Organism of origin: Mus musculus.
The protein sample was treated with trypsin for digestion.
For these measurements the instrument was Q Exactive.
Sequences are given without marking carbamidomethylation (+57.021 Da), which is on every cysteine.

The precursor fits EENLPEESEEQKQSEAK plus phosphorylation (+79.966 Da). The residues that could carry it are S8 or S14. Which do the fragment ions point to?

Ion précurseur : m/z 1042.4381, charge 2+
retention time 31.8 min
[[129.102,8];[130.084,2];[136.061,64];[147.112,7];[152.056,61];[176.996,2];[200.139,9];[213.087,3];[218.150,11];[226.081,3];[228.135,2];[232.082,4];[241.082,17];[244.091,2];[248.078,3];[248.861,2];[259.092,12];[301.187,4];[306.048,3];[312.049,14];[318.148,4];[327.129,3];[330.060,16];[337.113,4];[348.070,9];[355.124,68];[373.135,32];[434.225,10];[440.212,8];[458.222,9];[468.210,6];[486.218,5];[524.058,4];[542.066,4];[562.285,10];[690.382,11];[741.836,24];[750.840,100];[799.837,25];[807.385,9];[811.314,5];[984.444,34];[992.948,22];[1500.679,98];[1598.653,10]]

Modification site S8, peptide EENLPEES[Phospho]EEQKQSEAK. Judged by y4 at 434.225, y5 at 562.285 and y6 at 690.382, the fit is to S8 and not to S14.

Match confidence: 99%
Marked peaks: {"y1-H2O": 129.102, "y1-NH3": 130.084, "y1": 147.112, "y2-H2O": 200.139, "y2": 218.150, "int EN-H2O": 226.081, "int NL": 228.135, "b2-H2O": 241.082, "int EN": 244.091, "b2": 259.092, "b3-H2O": 355.124, "b3": 373.135, "y4": 434.225, "a4": 458.222, "b4-H2O": 468.210, "b4": 486.218, "y5": 562.285, "y6": 690.382, "y13-H3PO4^2+": 750.840, "y13^2+": 799.837, "y14-H3PO4^2+": 807.385, "y13-H3PO4": 1500.679, "y13": 1598.653}